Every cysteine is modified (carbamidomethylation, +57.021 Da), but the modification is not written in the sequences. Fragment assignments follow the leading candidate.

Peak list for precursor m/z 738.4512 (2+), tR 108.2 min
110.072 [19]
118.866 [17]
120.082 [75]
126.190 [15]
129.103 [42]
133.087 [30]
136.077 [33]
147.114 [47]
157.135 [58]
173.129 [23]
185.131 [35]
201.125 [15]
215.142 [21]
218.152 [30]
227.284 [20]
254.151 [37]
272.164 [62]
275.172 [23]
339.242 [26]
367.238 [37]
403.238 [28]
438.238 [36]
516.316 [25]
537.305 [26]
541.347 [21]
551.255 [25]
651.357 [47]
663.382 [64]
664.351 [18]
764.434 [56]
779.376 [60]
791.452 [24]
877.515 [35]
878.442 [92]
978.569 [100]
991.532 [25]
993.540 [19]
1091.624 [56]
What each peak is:
mz,ion
147.114,y1
275.172,y2
438.238,y3
537.305,y4
651.357,y5
764.434,y6
877.515,y7
978.569,y8
185.131,b2
272.164,b3
129.103,y1-18
254.151,b3-18
367.238,b4-18
157.135,a2
173.129,internal-LS-28
201.125,internal-LS
215.142,internal-LT
136.077,immonium Y
Top hit: ALSLLTLLNVYQK - near certain
Mods: none
Formula: C69H118N16O19
Precursor mass error: +8.1 ppm
Bonds covered: 10 of 12
From protein: Protein TASOR (TASOR, Q9UK61)
Protein positions: 1385-1397
Species: Homo sapiens
Order not shown by the fragments: A1-L2

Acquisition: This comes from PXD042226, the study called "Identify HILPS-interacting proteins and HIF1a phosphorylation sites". Organism: Homo sapiens. Sample details: material: RNA pull-down eluate; treatment: bait: biotinylated sense HILPS RNA. Protease: trypsin. Mass spectrometer: Q Exactive. Fragmentation method: HCD.